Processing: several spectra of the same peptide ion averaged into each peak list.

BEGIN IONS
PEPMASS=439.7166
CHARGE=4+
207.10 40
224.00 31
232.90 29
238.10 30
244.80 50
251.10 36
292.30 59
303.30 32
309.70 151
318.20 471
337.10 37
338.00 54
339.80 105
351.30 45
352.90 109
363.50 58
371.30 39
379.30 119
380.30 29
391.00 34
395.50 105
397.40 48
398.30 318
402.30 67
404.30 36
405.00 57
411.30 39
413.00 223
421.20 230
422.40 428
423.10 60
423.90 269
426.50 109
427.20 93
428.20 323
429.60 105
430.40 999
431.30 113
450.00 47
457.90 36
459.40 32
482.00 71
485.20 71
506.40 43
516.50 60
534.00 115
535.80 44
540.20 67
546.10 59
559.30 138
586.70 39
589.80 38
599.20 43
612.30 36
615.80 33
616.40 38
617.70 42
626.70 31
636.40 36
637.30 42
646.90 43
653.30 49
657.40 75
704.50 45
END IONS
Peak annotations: 318.20 -> b5 2+; 422.40 -> y8 2+
Hits:
  MLFKDDYPSSPPKCK (prob. 85%)
Modified residues: none | Elemental formula: C79H122N18O23S2 | Theoretical neutral mass: 1754.8372 Da | Explained intensity: 14% | Source protein: SUMO-conjugating enzyme UBC9 (UBE2I, P63279) | Residues the ladder does not order: M1-D5, D6-Y7, P8-K15

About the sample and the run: Organism(s): Homo sapiens. Fragmentation was done with CID. The fragment scans are low resolution (about ±0.5 m/z).